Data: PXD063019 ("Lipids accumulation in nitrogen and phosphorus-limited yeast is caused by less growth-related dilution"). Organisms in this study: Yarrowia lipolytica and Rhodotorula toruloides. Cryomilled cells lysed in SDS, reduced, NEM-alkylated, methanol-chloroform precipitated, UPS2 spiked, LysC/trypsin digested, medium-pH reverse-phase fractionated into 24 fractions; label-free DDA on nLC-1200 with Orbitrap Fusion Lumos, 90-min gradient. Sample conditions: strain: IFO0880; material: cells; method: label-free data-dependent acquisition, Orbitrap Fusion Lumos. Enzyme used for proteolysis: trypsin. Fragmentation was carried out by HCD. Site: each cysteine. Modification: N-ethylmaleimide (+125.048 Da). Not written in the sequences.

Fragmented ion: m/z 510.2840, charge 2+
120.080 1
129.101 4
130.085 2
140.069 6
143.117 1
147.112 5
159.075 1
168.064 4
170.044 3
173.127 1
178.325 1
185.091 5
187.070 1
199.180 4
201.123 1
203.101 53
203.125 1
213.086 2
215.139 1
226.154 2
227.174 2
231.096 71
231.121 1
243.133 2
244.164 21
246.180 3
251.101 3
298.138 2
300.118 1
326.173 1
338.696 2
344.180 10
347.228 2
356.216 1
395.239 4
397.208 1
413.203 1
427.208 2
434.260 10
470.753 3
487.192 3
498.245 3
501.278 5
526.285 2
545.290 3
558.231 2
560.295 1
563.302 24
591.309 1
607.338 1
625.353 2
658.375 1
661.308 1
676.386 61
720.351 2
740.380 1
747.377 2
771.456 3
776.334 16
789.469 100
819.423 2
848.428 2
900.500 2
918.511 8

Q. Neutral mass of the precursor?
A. Mass (neutral) 1018.553 Da, computed as (m/z − 1.00728) × 2.

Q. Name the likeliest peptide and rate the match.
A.
- TEILESTVK - confident, 99%

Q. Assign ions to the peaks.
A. 147.112 y1, 246.180 y2, 347.228 y3, 434.260 y4, 563.302 y5, 676.386 y6, 338.696 y6++, 789.469 y7, 395.239 y7++, 918.511 y8, 231.096 b2, 344.180 b3, 129.101 y1-H2O, 130.085 y1-NH3, 545.290 y5-H2O, 658.375 y6-H2O, 771.456 y7-H2O, 900.500 y8-H2O, 213.086 b2-H2O, 326.173 b3-H2O, 203.101 a2, 501.278 p-H2O++, 173.127 internal TV-CO, 199.180 internal IL-CO, 201.123 internal TV, 215.139 internal EI-CO, 227.174 internal IL, 243.133 internal EI, 356.216 internal EIL

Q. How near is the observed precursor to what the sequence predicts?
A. Error in ppm: -1.2 (calculated m/z 510.2846).

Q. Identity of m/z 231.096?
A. The peak at m/z 231.096 belongs to b2, i.e. the first 2 residues (TE), charge 1+.

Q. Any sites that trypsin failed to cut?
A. No missed cleavages.